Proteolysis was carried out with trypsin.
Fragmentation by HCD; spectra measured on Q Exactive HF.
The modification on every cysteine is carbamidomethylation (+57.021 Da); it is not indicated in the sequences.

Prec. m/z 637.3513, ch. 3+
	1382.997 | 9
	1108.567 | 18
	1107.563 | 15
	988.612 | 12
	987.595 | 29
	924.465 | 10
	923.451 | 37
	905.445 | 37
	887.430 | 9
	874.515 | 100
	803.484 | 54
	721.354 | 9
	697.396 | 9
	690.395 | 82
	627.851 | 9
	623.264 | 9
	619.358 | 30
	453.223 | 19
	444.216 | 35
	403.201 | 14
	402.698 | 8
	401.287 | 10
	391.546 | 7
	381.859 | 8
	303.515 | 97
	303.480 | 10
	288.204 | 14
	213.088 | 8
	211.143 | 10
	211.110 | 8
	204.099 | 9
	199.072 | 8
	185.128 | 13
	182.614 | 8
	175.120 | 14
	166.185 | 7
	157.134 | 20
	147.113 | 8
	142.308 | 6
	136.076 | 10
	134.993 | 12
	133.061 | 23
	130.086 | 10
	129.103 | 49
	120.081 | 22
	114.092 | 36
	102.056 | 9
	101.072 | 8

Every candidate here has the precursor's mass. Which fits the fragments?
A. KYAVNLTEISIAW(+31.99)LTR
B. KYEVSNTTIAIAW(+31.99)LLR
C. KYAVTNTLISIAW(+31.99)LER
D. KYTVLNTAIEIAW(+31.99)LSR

B
Matched fragment ions of the b and y series: 1 for A, 12 for B, 1 for C and 1 for D.

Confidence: 90%
Identified fragments:
- 102.06: imm E
- 136.08: imm Y
- 157.13: internal IA-28
- 175.12: y1
- 185.13: internal IA
- 211.11: b3^2+
- 288.20: y2
- 401.29: y3
- 402.70: b7-18^2+
- 403.20: b3-18
- 453.22: b8-18^2+
- 619.36: y4
- 690.40: y5
- 721.35: b6
- 803.48: y6
- 874.52: y7
- 905.45: b8-18
- 923.45: b8
- 987.60: y8
- 1107.56: b10
- 1108.57: b10 isotope